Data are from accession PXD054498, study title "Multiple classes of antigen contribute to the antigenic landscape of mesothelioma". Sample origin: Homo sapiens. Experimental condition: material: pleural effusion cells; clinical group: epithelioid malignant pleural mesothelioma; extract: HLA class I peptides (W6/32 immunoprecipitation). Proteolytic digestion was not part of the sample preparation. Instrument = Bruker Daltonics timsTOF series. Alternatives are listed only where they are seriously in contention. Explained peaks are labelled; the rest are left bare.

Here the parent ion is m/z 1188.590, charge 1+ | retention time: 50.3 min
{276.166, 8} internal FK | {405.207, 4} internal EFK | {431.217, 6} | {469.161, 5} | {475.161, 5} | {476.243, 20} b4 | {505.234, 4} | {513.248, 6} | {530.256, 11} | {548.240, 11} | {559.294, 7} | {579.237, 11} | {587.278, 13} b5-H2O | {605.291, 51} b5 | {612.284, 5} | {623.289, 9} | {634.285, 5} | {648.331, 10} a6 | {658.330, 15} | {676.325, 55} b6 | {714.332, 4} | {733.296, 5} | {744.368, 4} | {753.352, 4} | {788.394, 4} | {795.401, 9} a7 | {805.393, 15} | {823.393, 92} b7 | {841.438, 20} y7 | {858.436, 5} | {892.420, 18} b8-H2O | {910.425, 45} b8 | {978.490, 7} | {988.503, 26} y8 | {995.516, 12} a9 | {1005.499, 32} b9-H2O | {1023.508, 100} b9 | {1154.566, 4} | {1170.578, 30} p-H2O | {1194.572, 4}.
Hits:
- AEFKEAFSLF: 99%
Modifications: none
Chemical formula: C58H81N11O16
Explained intensity: 78%
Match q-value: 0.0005
Stretches of unproven order: A1-E2